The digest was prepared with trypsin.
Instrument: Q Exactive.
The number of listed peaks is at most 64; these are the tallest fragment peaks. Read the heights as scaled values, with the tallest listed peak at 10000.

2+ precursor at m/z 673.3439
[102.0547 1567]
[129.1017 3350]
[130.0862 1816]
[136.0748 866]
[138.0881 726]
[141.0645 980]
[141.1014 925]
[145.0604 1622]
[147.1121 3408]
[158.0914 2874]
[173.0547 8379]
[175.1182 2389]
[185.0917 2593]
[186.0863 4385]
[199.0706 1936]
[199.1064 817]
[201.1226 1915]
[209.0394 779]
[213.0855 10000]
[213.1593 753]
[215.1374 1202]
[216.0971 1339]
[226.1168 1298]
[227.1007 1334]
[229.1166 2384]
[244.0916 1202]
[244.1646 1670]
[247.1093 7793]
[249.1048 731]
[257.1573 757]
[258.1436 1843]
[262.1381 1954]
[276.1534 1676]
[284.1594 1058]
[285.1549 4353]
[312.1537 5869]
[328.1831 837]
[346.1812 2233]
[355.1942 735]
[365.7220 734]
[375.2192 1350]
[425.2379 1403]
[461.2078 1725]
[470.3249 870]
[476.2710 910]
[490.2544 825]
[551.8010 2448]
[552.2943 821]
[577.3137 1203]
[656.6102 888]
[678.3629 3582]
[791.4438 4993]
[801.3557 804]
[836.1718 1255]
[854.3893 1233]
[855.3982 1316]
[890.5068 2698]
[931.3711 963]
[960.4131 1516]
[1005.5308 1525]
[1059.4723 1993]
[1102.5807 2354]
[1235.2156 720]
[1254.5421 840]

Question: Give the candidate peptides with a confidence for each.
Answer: DGAPDVITTTVEK
Confidence: 99%

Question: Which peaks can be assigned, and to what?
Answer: imm(E) at 102.0547, y1-H2O at 129.1017, y1-NH3 at 130.0862, a2 at 145.0604, y1 at 147.1121, b2 at 173.0547, a3 at 216.0971, internal GAP at 226.1168, b3 at 244.0916, y2-H2O at 258.1436, y2 at 276.1534, internal PDV at 312.1537, internal DVI at 328.1831, y3 at 375.2192, internal PDVI at 425.2379, y4 at 476.2710, y10++ at 551.8010, y5 at 577.3137, y6 at 678.3629, y7 at 791.4438, y8 at 890.5068, y9 at 1005.5308, y10 at 1102.5807

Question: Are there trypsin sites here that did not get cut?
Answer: No, none.